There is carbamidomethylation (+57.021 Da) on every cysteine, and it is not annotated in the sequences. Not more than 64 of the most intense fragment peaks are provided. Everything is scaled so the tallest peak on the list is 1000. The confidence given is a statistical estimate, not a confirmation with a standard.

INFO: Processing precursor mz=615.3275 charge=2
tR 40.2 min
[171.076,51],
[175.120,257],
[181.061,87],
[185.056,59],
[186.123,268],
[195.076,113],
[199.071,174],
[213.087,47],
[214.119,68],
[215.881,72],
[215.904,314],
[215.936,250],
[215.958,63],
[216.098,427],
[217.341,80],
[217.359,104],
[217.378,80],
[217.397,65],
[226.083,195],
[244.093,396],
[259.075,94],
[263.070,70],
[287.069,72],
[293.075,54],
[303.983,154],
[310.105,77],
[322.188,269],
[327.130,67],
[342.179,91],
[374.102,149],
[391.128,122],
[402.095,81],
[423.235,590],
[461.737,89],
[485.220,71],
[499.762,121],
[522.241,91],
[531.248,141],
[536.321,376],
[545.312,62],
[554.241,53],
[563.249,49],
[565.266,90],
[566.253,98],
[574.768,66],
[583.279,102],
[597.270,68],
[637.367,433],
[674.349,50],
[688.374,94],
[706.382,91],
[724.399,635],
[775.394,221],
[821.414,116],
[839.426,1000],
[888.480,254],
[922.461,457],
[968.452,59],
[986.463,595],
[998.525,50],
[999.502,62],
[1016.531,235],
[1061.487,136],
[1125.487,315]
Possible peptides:
#1 NVQLTEQEIR	near certain, 99%
Mods: none
Precursor mass error: -0.6 ppm
Explained intensity: 15%
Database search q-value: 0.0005
Source protein: Serine/threonine-protein phosphatase (ppp1cab, Q7ZVR3)
Residues: 27-36
Species: Danio rerio
Peak assignments: 175.120 is y1, 186.123 is a2, 214.119 is b2, 342.179 is b3, 499.762 is y8-H2O^2, 545.312 is y4, 674.349 is y5, 775.394 is y6, 888.480 is y7, 998.525 is y8-H2O, 999.502 is y8-NH3, 1016.531 is y8
Likely co-fragmented peptide: NEM[Oxidation]DSTLTFR (2+), giving 244.093 is b2, 322.188 is y2, 391.128 is b3, 423.235 is y3, 536.321 is y4, 637.367 is y5, 724.399 is y6, 839.426 is y7, 986.463 is y8

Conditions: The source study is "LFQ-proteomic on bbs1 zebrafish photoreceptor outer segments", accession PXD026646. This one is from Danio rerio. Sample conditions: material: photoreceptor outer segments (retina); genotype: bbs1 knockout; time: adult, 5 months; extract: sucrose gradient enriched outer segments. Digestion protease: trypsin. The spectra come from Q Exactive HF, and fragmentation was by HCD.